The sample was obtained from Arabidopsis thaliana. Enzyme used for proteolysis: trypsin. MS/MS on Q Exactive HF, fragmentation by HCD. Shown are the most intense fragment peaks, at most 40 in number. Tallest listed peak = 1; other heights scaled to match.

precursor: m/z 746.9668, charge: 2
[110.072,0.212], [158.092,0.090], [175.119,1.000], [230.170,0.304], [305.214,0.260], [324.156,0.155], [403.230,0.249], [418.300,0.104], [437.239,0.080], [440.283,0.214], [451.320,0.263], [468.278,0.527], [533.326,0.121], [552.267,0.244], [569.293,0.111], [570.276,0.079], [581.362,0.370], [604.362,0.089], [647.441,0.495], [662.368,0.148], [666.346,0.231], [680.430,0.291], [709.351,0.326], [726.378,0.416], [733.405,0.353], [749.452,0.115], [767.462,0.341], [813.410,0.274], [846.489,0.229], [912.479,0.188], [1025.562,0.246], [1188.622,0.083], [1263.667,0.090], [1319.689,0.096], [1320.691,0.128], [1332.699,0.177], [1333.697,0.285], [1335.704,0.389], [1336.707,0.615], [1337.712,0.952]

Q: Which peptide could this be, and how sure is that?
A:
- [TMTpro]-LDEAIPVK[TMTpro] - 99%

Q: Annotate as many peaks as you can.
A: {"647.441": "y3", "733.405": "b4", "451.320": "y1", "305.214": "tag ion", "846.489": "b5", "662.368": "b3", "533.326": "b2", "418.300": "b1"}
Likely also present: [TMTpro]-YLVSPPEIDR, charge 2, m/z 746.92; its peaks: y1 175.119, y3 403.230, b2 581.362, b3 680.430, y6 726.378, b4 767.462, y7 813.410, y8 912.479, y9 1025.562